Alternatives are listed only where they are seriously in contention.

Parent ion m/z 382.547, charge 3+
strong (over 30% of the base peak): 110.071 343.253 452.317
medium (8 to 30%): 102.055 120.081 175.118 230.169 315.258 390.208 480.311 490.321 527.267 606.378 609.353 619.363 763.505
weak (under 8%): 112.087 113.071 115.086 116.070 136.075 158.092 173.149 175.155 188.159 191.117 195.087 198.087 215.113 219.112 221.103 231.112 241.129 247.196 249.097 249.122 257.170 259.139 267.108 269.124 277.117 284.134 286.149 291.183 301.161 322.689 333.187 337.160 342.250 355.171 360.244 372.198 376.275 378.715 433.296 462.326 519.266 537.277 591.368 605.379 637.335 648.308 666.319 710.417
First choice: [+229.1629]-LFEHGGTR
Chance of being right: 0.99
Formula: C48[13C]4H81N14[15N]O14; Matched intensity: 64%; Cleavages seen: 6 of 7; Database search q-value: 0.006; Taxon: Nematostella vectensis; Observed mass: 1144.619 Da; Residues whose order the peaks leave open: G6-T7
Explained peaks: 175.118 -> y1 +R, 333.187 -> y3 +GT, 390.208 -> y4 +G, 527.267 -> y5 +H, 343.253 -> b1 +[+229.1629]-L, 490.321 -> b2 +F, 619.363 -> b3 +E, 378.715 -> b4²⁺ +H, 158.092 -> y1-NH3, 259.139 -> y2-NH3, 372.198 -> y4-H2O, 315.258 -> a1, 462.326 -> a2, 591.368 -> a3, 195.087 -> internal-HG, 249.097 -> internal-EH-H2O, 249.122 -> internal-FE-CO, 267.108 -> internal-EH, 277.117 -> internal-FE, 102.055 -> immonium E, 110.071 -> immonium H, 112.087 -> immonium R-NH3, 120.081 -> immonium F, 230.169 -> cleaved tag

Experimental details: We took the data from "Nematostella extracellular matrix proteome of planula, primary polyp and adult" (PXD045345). Taxon: Nematostella vectensis. The sample: material: decellularized mesoglea (extracellular matrix). Digestion of the proteins employed trypsin. Run on Q Exactive.